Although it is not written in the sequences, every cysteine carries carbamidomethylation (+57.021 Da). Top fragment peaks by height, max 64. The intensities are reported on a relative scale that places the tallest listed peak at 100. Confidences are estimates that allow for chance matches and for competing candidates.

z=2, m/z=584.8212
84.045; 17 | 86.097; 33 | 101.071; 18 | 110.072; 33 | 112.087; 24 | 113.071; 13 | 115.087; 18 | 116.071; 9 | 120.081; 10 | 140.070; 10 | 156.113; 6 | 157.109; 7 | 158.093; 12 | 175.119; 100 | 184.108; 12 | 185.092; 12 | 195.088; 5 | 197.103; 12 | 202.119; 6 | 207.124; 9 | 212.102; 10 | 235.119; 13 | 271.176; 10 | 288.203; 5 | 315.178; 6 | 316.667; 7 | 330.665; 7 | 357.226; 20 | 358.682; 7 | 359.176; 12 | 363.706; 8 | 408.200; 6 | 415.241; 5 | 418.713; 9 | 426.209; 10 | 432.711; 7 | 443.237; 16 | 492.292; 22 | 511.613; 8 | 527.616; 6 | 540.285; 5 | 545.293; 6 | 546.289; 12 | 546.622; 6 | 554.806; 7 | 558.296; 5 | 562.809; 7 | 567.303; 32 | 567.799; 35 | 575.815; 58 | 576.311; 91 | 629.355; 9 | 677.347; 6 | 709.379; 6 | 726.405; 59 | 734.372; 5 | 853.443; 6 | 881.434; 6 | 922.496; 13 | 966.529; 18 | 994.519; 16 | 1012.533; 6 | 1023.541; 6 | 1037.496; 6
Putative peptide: QTGRPHGFLR
Confidence: high
PTMs: none; Formula: C51H81N19O13; Mass error: +1.5 ppm; Intensity explained: 73%; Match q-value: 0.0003; Precursor neutral mass: 1167.628 Da; Order taken from the database: Q1-R4
Peak identities: 84.045 = imm Q-NH3, 86.097 = imm L/I, 101.071 = a1, 110.072 = imm H, 112.087 = imm R-NH3, 120.081 = imm F, 157.109 = y1-H2O, 158.093 = y1-NH3, 175.119 = y1, 195.088 = HG internal, 202.119 = a2, 207.124 = PH-CO internal, 212.102 = b2-H2O, 235.119 = PH internal, 271.176 = y2-NH3, 288.203 = y2, 315.178 = y5^2, 330.665 = b6-NH3^2, 358.682 = b7-H2O^2, 359.176 = b7-NH3^2, 363.706 = y6^2, 415.241 = a4, 426.209 = b4-NH3, 432.711 = b8-NH3^2, 443.237 = b4, 492.292 = y4, 540.285 = b5, 575.815 = precursor-H2O^2, 576.311 = precursor-NH3^2, 629.355 = y5, 677.347 = b6, 709.379 = y6-NH3, 726.405 = y6, 734.372 = b7, 853.443 = a8, 881.434 = b8, 922.496 = y8-NH3, 966.529 = a9, 994.519 = b9, 1023.541 = y9-NH3

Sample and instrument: Experimental condition: method: data-dependent acquisition. Peptides were produced with trypsin as the protease. Fragmentation method: HCD.